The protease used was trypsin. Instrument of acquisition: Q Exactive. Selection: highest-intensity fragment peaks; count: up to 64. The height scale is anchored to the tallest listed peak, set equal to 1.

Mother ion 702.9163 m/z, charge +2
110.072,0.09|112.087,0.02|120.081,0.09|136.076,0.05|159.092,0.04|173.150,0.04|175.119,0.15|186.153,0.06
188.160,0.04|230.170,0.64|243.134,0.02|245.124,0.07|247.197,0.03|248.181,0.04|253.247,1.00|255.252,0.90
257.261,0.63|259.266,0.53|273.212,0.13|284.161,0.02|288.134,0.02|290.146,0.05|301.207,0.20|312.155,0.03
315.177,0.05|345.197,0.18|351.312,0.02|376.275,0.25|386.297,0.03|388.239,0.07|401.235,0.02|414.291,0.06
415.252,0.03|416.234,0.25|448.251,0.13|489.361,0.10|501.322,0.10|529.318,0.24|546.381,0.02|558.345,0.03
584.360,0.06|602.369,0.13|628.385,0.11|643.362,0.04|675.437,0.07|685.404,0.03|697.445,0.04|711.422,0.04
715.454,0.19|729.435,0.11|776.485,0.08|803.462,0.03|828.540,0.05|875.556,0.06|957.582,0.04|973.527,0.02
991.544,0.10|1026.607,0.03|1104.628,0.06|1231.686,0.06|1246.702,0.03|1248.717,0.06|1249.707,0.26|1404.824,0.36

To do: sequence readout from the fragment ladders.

Precursor m/z = 702.9163, charge = 2+, neutral mass = 1403.818 Da.

y-ion series, C-terminus onward, starting at 19.018 (water plus a proton):
y1 175.119: +156.101 = R
y 448.251: +273.132 = a gap of unknown composition
y 803.462: +355.211 = a gap of unknown composition
y 991.544: +188.082 = a gap that may be S + T (this step gives no order)
y 1104.628: +113.084 = L/I
What remains between the final y ion and the whole peptide (MH+)? 300.20 = A with the terminal +229.16

Stepping through the b ions from the N-terminus, beginning from a proton (1.007):
b1 301.207: +300.200 = A with the terminal +229.16
b2 414.291: +113.084 = L/I
b3 501.322: +87.031 = S
b4 602.369: +101.047 = T
b5 715.454: +113.085 = L/I
b6 828.540: +113.086 = L/I
b7 957.582: +129.042 = E

Putting the steps together: [+229.1629]-ALSTLLE<gap 273.132>R. This is not a full sequence. L stands for leucine or isoleucine, which have the same mass.

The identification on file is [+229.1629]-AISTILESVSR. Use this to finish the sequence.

The gap of 273.132 is SVS, calculated 273.132.
The peptide's calculated mass is 1403.819 Da.

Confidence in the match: 0.99
Explained peaks: 230.170 whole tag, 1404.824 p, 301.207 b1, 715.454 b5, 175.119 y1, 602.369 b4, 273.212 a1, 448.251 y4, 501.322 b3, 991.544 y9, 245.124 y2-NH3, 414.291 b2, 1104.628 y10, 584.360 b4-H2O, 828.540 b6, 697.445 b5-H2O, 957.582 b7, 386.297 a2, 1026.607 b8-H2O, 803.462 y7, 112.087 imm. R-NH3, 973.527 y9-H2O